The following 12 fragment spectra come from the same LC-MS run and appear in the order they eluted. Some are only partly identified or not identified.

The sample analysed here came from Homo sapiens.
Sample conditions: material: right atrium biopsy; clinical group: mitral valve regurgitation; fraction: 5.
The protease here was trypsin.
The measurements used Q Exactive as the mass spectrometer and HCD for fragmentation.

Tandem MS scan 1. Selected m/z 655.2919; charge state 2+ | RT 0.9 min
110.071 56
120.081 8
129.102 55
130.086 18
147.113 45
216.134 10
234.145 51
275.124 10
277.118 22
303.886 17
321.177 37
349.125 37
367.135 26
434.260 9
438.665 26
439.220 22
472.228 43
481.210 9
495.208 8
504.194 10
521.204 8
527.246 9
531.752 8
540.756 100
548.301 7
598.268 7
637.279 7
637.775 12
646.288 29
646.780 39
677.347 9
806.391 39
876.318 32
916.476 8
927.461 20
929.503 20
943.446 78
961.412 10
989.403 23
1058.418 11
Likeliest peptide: NN[Deamidated]HHEENISSK, likely; alternatively N[Deamidated]NHHEENISSK, unlikely
Peak identities (first sequence): y1+ (147.113), y2+ (234.145), y3+ (321.177), y4+ (434.260), y5+ (548.301), y6+ (677.347), y7+ (806.391), y8+ (943.446), y8++ (472.228), y9++ (540.756), y10++ (598.268), b3+ (367.135), b4+ (504.194), b7+ (876.318), b7++ (438.665), b8+ (989.403), b8++ (495.208), y1-H2O+ (129.102), y1-NH3+ (130.086), y2-H2O+ (216.134), y9-H2O++ (531.752), b3-H2O+ (349.125), b9-H2O+ (1058.418), a8+ (961.412), precursor-H2O++ (646.288), precursor-NH3++ (646.780), int. HH (275.124), immonium H (110.071)

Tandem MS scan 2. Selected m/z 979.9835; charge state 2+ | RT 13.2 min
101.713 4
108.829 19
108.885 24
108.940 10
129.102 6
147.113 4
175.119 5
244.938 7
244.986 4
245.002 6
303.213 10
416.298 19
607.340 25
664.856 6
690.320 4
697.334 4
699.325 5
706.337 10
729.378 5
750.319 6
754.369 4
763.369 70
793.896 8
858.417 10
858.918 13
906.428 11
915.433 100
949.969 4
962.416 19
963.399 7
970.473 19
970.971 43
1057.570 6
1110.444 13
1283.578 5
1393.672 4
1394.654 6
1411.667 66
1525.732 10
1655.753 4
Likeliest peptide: LEEEEDRGQQLQAERK isolated at M+1, confident
Residues whose order the peaks leave open: L1-E2, G8-E14
Peak identities: y1+ (147.113), y2+ (303.213), y9+ (1057.570), y10++ (607.340), y11++ (664.856), y12++ (729.378), y13++ (793.896), y14++ (858.417), b14+ (1655.753), b15++ (906.428), y1-H2O+ (129.102), precursor-H2O++ (970.473), precursor-NH3++ (970.971), y14++ 13C (858.918)

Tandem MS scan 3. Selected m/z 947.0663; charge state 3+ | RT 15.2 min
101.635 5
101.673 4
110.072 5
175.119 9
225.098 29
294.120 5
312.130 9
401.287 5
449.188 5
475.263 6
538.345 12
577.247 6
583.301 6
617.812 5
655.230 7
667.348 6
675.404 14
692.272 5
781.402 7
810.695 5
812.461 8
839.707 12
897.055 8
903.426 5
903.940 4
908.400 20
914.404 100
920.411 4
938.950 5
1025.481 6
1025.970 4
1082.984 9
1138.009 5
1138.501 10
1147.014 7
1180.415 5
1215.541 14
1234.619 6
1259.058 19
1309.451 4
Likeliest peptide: SHSHQDEDEDEVVS[Phospho]SEHHHHILR, probable; alternatively SHSHQDEDEDEVVSS[Phospho]EHHHHILR, unlikely
Error: +1.0 ppm
Residues whose order the peaks leave open: S1-H2, E7-D10, V12-S14, S15-E16
Peak identities (first sequence): y1+ (175.119), y3+ (401.287), y4+ (538.345), y5+ (675.404), y6+ (812.461), y7++ (475.263), y9++ (583.301), b2+ (225.098), b3+ (312.130), b4+ (449.188), b5+ (577.247), b6+ (692.272), b10+ (1180.415), b11+ (1309.451), b11++ (655.230), y10-H3PO4+ (1234.619), y10-H3PO4++ (617.812), y11-H3PO4++ (667.348), y13-H3PO4++ (781.402), y18-H3PO4++ (1082.984), y19-H3PO4++ (1147.014), y20-H3PO4++ (1215.541), y21-H3PO4++ (1259.058), b3-H2O+ (294.120), precursor-H3PO4+++ (914.404), immonium H (110.072)

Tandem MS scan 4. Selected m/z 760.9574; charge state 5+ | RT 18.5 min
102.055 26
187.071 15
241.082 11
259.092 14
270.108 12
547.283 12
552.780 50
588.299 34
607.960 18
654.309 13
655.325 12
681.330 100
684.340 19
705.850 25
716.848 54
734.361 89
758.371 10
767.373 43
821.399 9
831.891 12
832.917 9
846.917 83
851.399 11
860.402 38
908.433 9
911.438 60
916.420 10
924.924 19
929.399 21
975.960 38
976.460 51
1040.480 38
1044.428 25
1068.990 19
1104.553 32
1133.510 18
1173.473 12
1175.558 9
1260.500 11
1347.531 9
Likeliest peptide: ERQIAERPAEETGPQEEEGETAGEAPVSHHAATER isolated at M+2, confident
Residues whose order the peaks leave open: E1-E11, P14-Q15, G23-E24, P26-V27, A31-R35
Peak identities: y5+ (547.283), y6+ (684.340), y7+ (821.399), y8+ (908.433), y10+ (1104.553), y10++ (552.780), y11++ (588.299), y13++ (681.330), y14++ (716.848), y15++ (767.373), y16++ (831.891), y17++ (860.402), y18++ (924.924), b11++ (655.325), b12++ (705.850), b13++ (734.361), b15++ (846.917), b16++ (911.438), b16+++ (607.960), b17++ (975.960), b18++ (1040.480), b19++ (1068.990), b20++ (1133.510), y15-H2O++ (758.371), y17-H2O++ (851.399), y18-NH3++ (916.420), a1+ (102.055), int. EG (187.071), int. EE-H2O (241.082), int. EE (259.092), b17++ 13C (976.460)

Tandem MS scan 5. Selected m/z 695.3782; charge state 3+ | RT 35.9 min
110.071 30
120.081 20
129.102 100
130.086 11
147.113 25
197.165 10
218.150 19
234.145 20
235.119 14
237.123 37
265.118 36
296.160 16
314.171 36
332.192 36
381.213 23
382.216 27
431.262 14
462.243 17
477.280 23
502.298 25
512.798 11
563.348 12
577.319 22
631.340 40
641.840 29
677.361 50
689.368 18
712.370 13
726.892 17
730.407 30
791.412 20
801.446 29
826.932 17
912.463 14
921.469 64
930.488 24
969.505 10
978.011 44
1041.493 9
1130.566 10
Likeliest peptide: KLAQRLQDAEEAVEAVNAK isolated at M+1, confident
Residues whose order the peaks leave open: A3-D8
Peak identities: y1+ (147.113), y2+ (218.150), y3+ (332.192), y4+ (431.262), y5+ (502.298), y6+ (631.340), y7+ (730.407), y8+ (801.446), y9+ (930.488), y11+ (1130.566), y17++ (921.469), y18++ (978.011), b8++ (477.280), b9++ (512.798), b10++ (577.319), b11++ (641.840), b12++ (677.361), b13++ (726.892), b14++ (791.412), b15++ (826.932), y1-H2O+ (129.102), y1-NH3+ (130.086), y18-NH3++ (969.505), precursor-NH3+++ (689.368)

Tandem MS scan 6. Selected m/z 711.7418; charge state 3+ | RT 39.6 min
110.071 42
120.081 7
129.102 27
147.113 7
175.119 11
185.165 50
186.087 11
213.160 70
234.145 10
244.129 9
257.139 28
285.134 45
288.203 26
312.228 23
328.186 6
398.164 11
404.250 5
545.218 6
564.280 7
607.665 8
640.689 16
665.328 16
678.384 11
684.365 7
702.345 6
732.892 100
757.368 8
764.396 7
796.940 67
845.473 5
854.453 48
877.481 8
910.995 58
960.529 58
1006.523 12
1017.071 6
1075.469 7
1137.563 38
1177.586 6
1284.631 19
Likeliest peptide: VLVLDKPGPPRDLEVSEIR isolated at M+1, confident
Residues whose order the peaks leave open: G8-D12, L13-E17
Peak identities: y1+ (175.119), y2+ (288.203), y7+ (845.473), y12++ (684.365), y13++ (732.892), y14++ (796.940), y15++ (854.453), y16++ (910.995), y16+++ (607.665), y17++ (960.529), y17+++ (640.689), y18++ (1017.071), y18+++ (678.384), b2+ (213.160), b3+ (312.228), y4-NH3++ (244.129), a2+ (185.165), int. VLD (328.186)

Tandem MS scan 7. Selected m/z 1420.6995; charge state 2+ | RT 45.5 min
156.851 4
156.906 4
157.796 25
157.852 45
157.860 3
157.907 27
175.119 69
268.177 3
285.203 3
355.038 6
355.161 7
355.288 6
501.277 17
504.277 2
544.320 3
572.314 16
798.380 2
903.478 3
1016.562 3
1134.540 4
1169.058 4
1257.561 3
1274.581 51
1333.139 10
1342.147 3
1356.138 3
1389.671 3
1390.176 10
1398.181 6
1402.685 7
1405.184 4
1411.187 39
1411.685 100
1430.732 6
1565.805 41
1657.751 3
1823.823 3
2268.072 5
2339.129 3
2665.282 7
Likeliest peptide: KRSEAPPHIFSISDNAYQYMLTDR isolated at M+1, probable
Residues whose order the peaks leave open: S3-E4, P6-H8, F10-D14, N15-Q18, Y19-M20, L21-D23
Peak identities: y1+ (175.119), y4+ (504.277), y6+ (798.380), y10+ (1274.581), y15+ (1823.823), y19+ (2268.072), y19++ (1134.540), y20+ (2339.129), y23++ (1356.138), b2+ (285.203), b4+ (501.277), b5+ (572.314), b8+ (903.478), b9+ (1016.562), b14+ (1565.805), b23+ (2665.282), b23++ (1333.139), y10-NH3+ (1257.561), b2-NH3+ (268.177), a5+ (544.320), precursor-H2O++ (1411.187), precursor-NH3++ (1411.685)

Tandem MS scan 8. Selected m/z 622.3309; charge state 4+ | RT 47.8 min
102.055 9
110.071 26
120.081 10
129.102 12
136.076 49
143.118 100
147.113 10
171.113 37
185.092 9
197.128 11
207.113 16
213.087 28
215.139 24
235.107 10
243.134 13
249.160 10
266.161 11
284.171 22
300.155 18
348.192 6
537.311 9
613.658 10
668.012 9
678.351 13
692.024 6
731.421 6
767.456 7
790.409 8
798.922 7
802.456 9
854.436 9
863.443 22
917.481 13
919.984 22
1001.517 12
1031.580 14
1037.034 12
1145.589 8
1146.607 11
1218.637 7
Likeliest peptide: GIELAYLEQLHGQHEAWLIHK isolated at M+1, probable
Residues whose order the peaks leave open: G1-I2, Q9-L10, G12-E15, A16-I19
Peak identities: y1+ (147.113), y2+ (284.171), y6+ (767.456), y10+ (1218.637), y11++ (678.351), y13++ (798.922), y14++ (863.443), y15++ (919.984), y15+++ (613.658), y16++ (1001.517), y16+++ (668.012), y17++ (1037.034), b2+ (171.113), b3+ (300.155), y1-H2O+ (129.102), y2-H2O+ (266.161), y13-NH3++ (790.409), y14-H2O++ (854.436), a2+ (143.118), int. AY-CO (207.113), int. IE-CO (215.139), int. AY (235.107), int. IE (243.134), int. LAY (348.192), immonium E (102.055), immonium H (110.071), immonium Y (136.076)

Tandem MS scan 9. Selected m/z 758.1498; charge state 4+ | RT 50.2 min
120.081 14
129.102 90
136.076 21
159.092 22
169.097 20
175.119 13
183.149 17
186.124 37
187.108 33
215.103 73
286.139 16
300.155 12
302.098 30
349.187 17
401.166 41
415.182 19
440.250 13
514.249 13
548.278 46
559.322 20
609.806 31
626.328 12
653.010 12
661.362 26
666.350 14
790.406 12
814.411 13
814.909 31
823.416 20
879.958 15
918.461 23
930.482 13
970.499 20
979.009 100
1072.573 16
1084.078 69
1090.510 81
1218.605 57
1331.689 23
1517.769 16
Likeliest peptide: VDADIYGKPIPTIQWIKGDQELSNTAR isolated at M+1, confident
Residues whose order the peaks leave open: V1-D2, Y6-K8, P9-I10, G18-D19, S23-A26
Peak identities: y1+ (175.119), y5+ (548.278), y6+ (661.362), y7+ (790.406), y8+ (918.461), y10+ (1090.510), y11+ (1218.605), y11++ (609.806), y12+ (1331.689), y12++ (666.350), y13+ (1517.769), y14++ (823.416), y15++ (879.958), y16++ (930.482), y17++ (979.009), y17+++ (653.010), y19++ (1084.078), b2+ (215.103), b3+ (286.139), b4+ (401.166), b5+ (514.249), b10+ (1072.573), y14-H2O++ (814.411), y14-NH3++ (814.909), y17-NH3++ (970.499), a2+ (187.108), int. GK (186.124), int. ADI (300.155), int. DAD (302.098), int. YGK (349.187), int. DADI (415.182), int. PTIQ (440.250), int. PTIQW (626.328), immonium Y (136.076), immonium W (159.092)

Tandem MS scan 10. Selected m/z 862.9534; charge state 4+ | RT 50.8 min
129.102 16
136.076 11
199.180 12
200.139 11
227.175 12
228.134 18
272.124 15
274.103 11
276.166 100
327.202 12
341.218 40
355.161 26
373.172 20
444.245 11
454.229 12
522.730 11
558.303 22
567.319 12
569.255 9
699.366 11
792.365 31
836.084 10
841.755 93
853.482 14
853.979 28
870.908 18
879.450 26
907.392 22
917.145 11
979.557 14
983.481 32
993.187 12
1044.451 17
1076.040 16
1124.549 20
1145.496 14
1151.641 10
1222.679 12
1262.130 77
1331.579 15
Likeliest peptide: VGDTVNLLIPFQGKPKPQAIWTHDGC[Carbamidomethyl]ALDTR isolated at M+1, probable
Residues whose order the peaks leave open: V1-D3, V5-L7, P10-Q12, G13-K14, P15-K16, P17-I20, G25-D29, T30-R31
Peak identities: y2+ (276.166), y7+ (792.365), y8+ (907.392), y9+ (1044.451), y9++ (522.730), y10+ (1145.496), y11+ (1331.579), y15++ (870.908), y17++ (983.481), y19++ (1076.040), y22++ (1262.130), y22+++ (841.755), y23+++ (879.450), y24+++ (917.145), b3+ (272.124), b4+ (373.172), b7+ (699.366), b4-H2O+ (355.161), b5-H2O+ (454.229), b6-NH3+ (569.255), b11-H2O+ (1151.641), a2+ (129.102), int. LL-CO (199.180), int. NL-CO (200.139), int. LL (227.175), int. NL (228.134), int. GDT (274.103), int. VNL (327.202), int. NLL (341.218), int. PFQGK (558.303)

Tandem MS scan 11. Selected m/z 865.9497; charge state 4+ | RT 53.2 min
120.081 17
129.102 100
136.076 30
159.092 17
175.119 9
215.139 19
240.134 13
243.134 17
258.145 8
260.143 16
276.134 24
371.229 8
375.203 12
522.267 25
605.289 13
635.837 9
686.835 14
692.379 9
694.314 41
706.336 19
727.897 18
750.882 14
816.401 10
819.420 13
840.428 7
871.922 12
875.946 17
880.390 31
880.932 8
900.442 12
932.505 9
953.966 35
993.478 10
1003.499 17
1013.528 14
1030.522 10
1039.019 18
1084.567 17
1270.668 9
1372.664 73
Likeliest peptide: LEKPPKEGVYELAVFQMKPGGPALWGDAFER isolated at M+1, probable
Residues whose order the peaks leave open: L1-E2, P4-E11, F15-Q16, P19-A23, G26-D27, A28-E30
Peak identities: y1+ (175.119), y4+ (522.267), y6+ (694.314), y7+ (880.390), y8+ (993.478), y13+ (1372.664), y13++ (686.835), y14++ (750.882), y15++ (816.401), y17++ (953.966), y18++ (1003.499), y19++ (1039.019), y28+++ (1030.522), b2+ (243.134), b3+ (371.229), b11+ (1270.668), b11++ (635.837), b12++ (692.379), b13++ (727.897), y16-NH3++ (871.922), b19-NH3++ (1084.567), a2+ (215.139), int. EK-H2O (240.134), int. EK (258.145), int. MK (260.143), int. FQ (276.134), int. VFQ (375.203), immonium F (120.081), immonium Y (136.076), immonium W (159.092)

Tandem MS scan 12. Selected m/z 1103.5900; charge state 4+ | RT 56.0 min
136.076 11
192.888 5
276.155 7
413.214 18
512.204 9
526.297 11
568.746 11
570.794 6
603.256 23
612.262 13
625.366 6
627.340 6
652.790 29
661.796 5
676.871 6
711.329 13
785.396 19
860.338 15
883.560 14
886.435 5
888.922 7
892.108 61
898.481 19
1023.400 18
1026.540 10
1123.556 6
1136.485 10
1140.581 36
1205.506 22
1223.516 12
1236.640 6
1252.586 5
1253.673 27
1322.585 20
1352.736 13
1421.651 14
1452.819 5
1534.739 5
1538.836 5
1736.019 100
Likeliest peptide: unknown